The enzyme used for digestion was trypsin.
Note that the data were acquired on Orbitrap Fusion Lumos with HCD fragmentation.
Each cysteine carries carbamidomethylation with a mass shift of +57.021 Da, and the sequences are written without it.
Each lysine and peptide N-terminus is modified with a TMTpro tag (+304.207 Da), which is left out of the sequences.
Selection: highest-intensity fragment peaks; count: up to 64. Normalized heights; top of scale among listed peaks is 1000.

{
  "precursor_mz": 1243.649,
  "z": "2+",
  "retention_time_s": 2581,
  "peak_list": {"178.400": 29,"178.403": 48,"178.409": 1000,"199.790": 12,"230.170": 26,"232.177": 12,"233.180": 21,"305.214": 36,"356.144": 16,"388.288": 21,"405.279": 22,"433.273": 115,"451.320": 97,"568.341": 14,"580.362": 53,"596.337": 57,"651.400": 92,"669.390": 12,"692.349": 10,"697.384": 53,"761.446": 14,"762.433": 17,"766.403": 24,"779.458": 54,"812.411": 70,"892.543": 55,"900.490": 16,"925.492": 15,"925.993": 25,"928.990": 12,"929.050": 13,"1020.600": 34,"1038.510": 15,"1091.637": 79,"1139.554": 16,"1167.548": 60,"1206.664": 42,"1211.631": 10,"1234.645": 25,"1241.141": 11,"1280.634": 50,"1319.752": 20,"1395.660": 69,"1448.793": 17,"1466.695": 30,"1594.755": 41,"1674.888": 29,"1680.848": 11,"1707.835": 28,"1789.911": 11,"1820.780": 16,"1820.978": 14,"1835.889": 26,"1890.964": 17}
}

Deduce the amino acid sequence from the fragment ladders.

The 2+ precursor at m/z 1243.649 corresponds to a neutral mass of 2485.283 Da.

y series, C-terminal end first, starting from the mass of water plus a proton (19.018):
y1 451.320: +432.302 = K(+304.21)
y2 580.362: +129.042 = E
y3 651.400: +71.038 = A
y4 779.458: +128.058 = Q
y5 892.543: +113.085 = L/I
y6 1020.600: +128.057 = Q
y7 1091.637: +71.037 = A
y8 1206.664: +115.027 = D
y9 1319.752: +113.088 = L/I
y10 1448.793: +129.041 = E
y12 1674.888: +226.095 = possibly E + P (order not shown)
y13 1789.911: +115.023 = perhaps D
y14 1890.964: +101.053 = T
The whole peptide (MH+) lies 595.33 above the last y ion, matching possibly Q + Y, after taking off the terminal +304.21 (order not shown)

Start at 1.007 (a proton) and follow the b series from the N-terminus:
b1 433.273: +432.266 = Q with the terminal +304.21
b2 596.337: +163.064 = Y
b3 697.384: +101.047 = T
b4 812.411: +115.027 = perhaps D
b6 1038.510: +226.099 = possibly E + P (order not shown)
b7 1167.548: +129.038 = E
b8 1280.634: +113.086 = L/I
b9 1395.660: +115.026 = D
b10 1466.695: +71.035 = A
b11 1594.755: +128.060 = Q
b12 1707.835: +113.080 = L/I
b13 1835.889: +128.054 = Q
The whole peptide (MH+ - H2O) lies 632.39 above the last b ion, matching a gap of unknown composition

These steps get as far as QYT<115.027><226.099>ELDAQLQAEK, leaving the gaps open. Leu and Ile weigh the same, so both are written L.

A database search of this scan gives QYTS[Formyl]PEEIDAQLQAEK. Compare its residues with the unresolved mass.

S[Formyl] weighs 115.027, for the gap of 115.027.
PE weighs 226.095, for the gap of 226.099.
Its calculated mass is 2485.283 Da, and the precursor gives 2485.283.

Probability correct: 90%
Fragment assignments: 305.214 (whole tag) | 356.144 (int PEE) | 405.279 (a1) | 433.273 (b1) | 451.320 (y1) | 568.341 (a2) | 580.362 (y2) | 596.337 (b2) | 651.400 (y3) | 669.390 (a3) | 697.384 (b3) | 761.446 (y4-H2O) | 762.433 (y4-NH3) | 779.458 (y4) | 812.411 (b4) | 892.543 (y5) | 1020.600 (y6) | 1038.510 (b6) | 1091.637 (y7) | 1139.554 (a7) | 1167.548 (b7) | 1206.664 (y8) | 1234.645 (precursor-H2O^2+) | 1280.634 (b8) | 1319.752 (y9) | 1395.660 (b9) | 1448.793 (y10) | 1466.695 (b10) | 1594.755 (b11) | 1674.888 (y12) | 1707.835 (b12) | 1789.911 (y13) | 1835.889 (b13) | 1890.964 (y14)